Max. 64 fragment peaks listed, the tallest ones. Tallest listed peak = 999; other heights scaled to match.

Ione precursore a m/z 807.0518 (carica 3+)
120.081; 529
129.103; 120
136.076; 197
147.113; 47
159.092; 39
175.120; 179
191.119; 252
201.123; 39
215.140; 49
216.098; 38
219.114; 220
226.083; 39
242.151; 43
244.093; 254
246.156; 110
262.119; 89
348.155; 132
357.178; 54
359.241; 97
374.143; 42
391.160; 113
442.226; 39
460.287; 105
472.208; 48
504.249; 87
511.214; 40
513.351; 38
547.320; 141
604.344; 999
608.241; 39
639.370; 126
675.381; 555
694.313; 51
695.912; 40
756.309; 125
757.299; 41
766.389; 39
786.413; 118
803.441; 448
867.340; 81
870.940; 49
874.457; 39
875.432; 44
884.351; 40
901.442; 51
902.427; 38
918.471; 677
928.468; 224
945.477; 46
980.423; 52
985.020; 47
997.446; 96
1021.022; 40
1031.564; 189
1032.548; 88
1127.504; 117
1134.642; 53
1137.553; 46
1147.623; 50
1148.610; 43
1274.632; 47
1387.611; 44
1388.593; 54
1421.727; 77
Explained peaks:
ion	m/z
y1	175.120
y2	246.156
y3	359.241
y4	460.287
y5	547.320
y6	604.344
y7	675.381
y8	803.441
y9	918.471
y10	1031.564
y12	1274.632
y13	1421.727
b2	219.114
b3	348.155
b4	511.214
b6	756.309
b7	884.351
b8	997.446
b11	1387.611
y8-NH3	786.413
y9-NH3	901.442
y17-H2O²⁺	945.477
b5-NH3	608.241
b7-NH3	867.340
b8-NH3	980.423
b9-NH3	1127.504
a2	191.119
internal-TL	215.140
internal-AGS	216.098
internal-NE-H2O	226.083
internal-QI	242.151
internal-NE	244.093
internal-FN	262.119
internal-NEL	357.178
internal-FNE	391.160
internal-NELD	472.208
internal-IFNE	504.249
imm. F	120.081
imm. Y	136.076
Candidate sequences: {"AFEYNMQIFNELDQAGSTLAR at M+1": "very likely, 90%"}
Mods: none | Theoretical neutral mass: 2417.1322 Da | Backbone bonds with an ion: 17 of 20 | Organism: Homo sapiens | Order not fixed by the main ion series: A1-F2, N5-M6, N10-E11

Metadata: Sample origin: Homo sapiens. The proteins underwent trypsin digestion. Precursors were fragmented using HCD.